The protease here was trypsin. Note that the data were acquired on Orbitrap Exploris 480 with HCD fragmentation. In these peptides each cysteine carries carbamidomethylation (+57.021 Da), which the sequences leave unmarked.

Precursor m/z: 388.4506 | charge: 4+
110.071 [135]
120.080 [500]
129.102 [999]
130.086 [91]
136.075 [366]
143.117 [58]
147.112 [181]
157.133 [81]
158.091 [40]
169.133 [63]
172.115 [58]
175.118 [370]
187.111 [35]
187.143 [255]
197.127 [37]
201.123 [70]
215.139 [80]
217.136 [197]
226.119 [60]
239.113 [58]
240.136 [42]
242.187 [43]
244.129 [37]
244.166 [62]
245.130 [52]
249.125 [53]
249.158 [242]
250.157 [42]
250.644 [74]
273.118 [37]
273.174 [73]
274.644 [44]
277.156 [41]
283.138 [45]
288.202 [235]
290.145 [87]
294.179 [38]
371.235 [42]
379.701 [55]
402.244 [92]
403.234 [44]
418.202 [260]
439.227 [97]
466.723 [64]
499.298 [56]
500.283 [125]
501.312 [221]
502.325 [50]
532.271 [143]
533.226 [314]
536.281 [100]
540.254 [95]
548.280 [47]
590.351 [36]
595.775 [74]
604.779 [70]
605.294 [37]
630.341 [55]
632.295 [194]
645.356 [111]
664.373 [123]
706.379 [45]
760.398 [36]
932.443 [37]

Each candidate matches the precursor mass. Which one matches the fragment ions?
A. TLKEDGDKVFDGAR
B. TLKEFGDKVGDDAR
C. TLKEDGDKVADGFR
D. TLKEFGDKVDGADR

Candidate D: TLKEFGDKVDGADR.

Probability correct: 99%
Fragment matches: {"175.118": "y(1)", "290.145": "y(2)", "418.202": "y(4)", "533.226": "y(5)", "632.295": "y(6)", "760.398": "y(7)", "932.443": "y(9)", "466.723": "y(9)++", "540.254": "y(10)++", "604.779": "y(11)++", "215.139": "b(2)", "158.091": "y(1)-NH3", "273.118": "y(2)-NH3", "595.775": "y(11)-H2O++", "197.127": "b(2)-H2O", "187.143": "a(2)", "120.080": "immonium F"}